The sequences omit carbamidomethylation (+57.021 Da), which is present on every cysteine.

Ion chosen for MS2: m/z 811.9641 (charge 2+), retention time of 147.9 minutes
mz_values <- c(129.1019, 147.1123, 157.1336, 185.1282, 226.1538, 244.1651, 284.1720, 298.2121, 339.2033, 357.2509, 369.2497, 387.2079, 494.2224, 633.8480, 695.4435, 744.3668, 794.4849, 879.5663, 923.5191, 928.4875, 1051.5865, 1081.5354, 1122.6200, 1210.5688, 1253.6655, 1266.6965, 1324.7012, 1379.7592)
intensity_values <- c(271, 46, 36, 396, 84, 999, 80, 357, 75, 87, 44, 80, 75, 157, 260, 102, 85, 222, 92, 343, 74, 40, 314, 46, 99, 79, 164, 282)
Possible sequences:
1. KYSDHIALPIQLPK [strong]
Modified residues: none
Precursor error: -3.4 ppm
Bond coverage: 6 of 13
Protein match: Chaperone protein HtpG (htpG, Q88FB9)
Species: Pseudomonas putida
Order not shown by the fragments: K1-D4, H5-I6, A7-L8, P9-Q11
Peak labels:
244.1651,y2
185.1282,int(IA)
298.2121,int(IAL)
928.4875,b8
1379.7592,b12
129.1019,y1-H2O
695.4435,y6
879.5663,y8
633.8480,b11++
744.3668,b6
357.2509,y3
226.1538,y2-H2O
1266.6965,b11
339.2033,int(PIQ)
494.2224,b4
147.1123,y1
157.1336,int(IA-CO)

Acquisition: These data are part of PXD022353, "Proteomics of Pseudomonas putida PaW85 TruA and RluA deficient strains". Sampled organism(s): Pseudomonas putida KT2440. Cleaved with trypsin. Mass spectrometer used: LTQ Orbitrap XL.